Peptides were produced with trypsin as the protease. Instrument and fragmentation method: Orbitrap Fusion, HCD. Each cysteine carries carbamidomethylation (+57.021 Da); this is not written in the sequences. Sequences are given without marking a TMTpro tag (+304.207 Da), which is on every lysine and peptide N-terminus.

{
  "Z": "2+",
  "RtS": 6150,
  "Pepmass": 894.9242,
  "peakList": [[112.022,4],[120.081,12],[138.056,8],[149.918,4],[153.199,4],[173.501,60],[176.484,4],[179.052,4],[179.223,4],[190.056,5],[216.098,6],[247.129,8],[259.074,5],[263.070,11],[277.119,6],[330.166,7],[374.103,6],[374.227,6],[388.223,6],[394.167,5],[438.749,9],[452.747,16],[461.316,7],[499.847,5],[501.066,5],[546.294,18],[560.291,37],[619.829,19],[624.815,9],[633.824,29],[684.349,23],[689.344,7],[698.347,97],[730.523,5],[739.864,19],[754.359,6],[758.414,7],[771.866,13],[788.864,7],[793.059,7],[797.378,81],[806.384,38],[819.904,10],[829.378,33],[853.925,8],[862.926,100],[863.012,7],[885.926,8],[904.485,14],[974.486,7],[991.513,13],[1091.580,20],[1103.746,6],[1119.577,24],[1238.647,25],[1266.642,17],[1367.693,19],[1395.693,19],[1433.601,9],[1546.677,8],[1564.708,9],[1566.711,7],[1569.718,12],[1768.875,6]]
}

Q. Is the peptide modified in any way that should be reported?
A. Yes, it has oxidation on M11.

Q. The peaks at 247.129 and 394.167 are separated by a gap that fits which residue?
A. Subtraction gives 147.038, which matches the residue mass of methionine (M) with oxidation (147.035).

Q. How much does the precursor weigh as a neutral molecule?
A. The expression (m/z − 1.00728) × 2 evaluates to 1787.834 Da.

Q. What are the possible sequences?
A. RAGGEESQFEM[Oxidation]DI (99%)

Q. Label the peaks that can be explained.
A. 120.081 -> F immonium, 247.129 -> y2, 330.166 -> y3-CH4SO, 394.167 -> y3, 452.747 -> b6²⁺, 461.316 -> b1, 560.291 -> b8²⁺, 624.815 -> b9-H2O²⁺, 633.824 -> b9²⁺, 689.344 -> b10-H2O²⁺, 698.347 -> b10²⁺, 758.414 -> b5-NH3, 771.866 -> b11²⁺, 829.378 -> b12²⁺, 862.926 -> prec-CH4SO²⁺, 885.926 -> prec-H2O²⁺, 904.485 -> b6, 974.486 -> b7-NH3, 991.513 -> b7, 1091.580 -> a8, 1119.577 -> b8, 1238.647 -> a9, 1266.642 -> b9, 1367.693 -> a10, 1395.693 -> b10

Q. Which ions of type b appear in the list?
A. b1, b6, b7, b8, b9, b10, b11 and b12.